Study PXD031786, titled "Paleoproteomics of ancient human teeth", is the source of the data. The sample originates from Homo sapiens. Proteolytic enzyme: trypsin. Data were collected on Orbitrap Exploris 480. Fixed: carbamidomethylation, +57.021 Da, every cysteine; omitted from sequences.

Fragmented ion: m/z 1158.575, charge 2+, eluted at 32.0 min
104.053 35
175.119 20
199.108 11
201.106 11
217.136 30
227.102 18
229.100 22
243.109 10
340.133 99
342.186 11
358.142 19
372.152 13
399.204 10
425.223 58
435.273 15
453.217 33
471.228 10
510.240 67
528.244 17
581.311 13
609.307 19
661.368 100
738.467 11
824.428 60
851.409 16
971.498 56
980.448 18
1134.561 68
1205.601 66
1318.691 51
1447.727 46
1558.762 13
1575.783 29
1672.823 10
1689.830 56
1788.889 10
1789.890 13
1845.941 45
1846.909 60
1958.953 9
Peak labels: 175.119 = y1 +R, 435.273 = y3 +LF, 661.368 = y5 +PE, 824.428 = y6 +Y, 971.498 = y7 +F, 1134.561 = y8 +Y, 1205.601 = y9 +A, 1318.691 = y10 +L, 1447.727 = y11 +E, 1575.783 = y12 +Q, 1689.830 = y13 +N, 1788.889 = y14 +V, 227.102 = b2 +EP, 358.142 = b3 +M, 471.228 = b4 +I, 528.244 = b5 +G, 1558.762 = y12-NH3, 340.133 = b3-H2O, 453.217 = b4-H2O, 510.240 = b5-H2O, 609.307 = b6-H2O, 851.409 = b8-H2O, 980.448 = b9-H2O, 199.108 = a2, 201.106 = int(PM-CO), 229.100 = int(PM), 243.109 = int(NQ), 342.186 = int(PMI), 372.152 = int(NQE), 399.204 = int(PMIG), 104.053 = imm(M), 1789.890 = y14 isotope
Suggested sequence: EPMIGVNQELAYFYPELFR 99%
Bond coverage: 15 of 18; Order not shown by the fragments: E1-P2, P15-E16, L17-F18